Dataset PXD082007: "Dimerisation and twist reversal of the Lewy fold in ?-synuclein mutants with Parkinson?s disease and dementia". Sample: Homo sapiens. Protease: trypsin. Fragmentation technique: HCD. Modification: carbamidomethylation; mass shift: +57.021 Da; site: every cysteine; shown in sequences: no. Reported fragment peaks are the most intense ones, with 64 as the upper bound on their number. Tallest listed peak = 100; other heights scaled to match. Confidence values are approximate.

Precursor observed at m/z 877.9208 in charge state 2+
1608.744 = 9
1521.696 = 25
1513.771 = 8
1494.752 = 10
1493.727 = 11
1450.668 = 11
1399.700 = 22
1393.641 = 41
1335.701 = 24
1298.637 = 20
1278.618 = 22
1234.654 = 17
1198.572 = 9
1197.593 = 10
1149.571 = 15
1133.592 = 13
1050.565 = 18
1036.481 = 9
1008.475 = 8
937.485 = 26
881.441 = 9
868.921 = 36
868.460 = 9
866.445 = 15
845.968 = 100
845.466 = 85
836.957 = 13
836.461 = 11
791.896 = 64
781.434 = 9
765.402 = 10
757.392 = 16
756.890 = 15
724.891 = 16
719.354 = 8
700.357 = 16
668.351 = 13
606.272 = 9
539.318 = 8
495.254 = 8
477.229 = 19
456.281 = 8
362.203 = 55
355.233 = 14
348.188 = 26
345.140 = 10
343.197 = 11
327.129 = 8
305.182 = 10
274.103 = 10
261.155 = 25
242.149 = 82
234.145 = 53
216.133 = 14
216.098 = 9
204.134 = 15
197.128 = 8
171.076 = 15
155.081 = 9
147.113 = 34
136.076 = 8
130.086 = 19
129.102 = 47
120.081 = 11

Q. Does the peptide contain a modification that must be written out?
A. No, there is none to report.

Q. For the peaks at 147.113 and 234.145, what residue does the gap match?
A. Gap: 87.032 | Match: serine (S) | Residue mass: 87.032

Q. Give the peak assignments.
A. 147.11 = y1 +K | 234.15 = y2 +S | 305.18 = y3 +A | 362.20 = y4 +G | 477.23 = y5 +D | 606.27 = y6 +E | 719.35 = y7 +L | 791.90 = y14^2 | 274.10 = b3 +GDT | 345.14 = b4 +A | 1036.48 = b9 | 1149.57 = b10 +L | 1278.62 = b11 +E | 1393.64 = b12 +D | 1450.67 = b13 +G | 1521.70 = b14 +A | 1608.74 = b15 +S | 129.10 = y1-H2O | 130.09 = y1-NH3 | 216.13 = y2-H2O | 327.13 = b4-H2O | 868.92 = p-H2O^2 | 216.10 = int GAS | 136.08 = Y immonium

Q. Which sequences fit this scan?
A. GDTAVLRCYLEDGASK 0.99

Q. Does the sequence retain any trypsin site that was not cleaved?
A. The peptide has 1, after R7.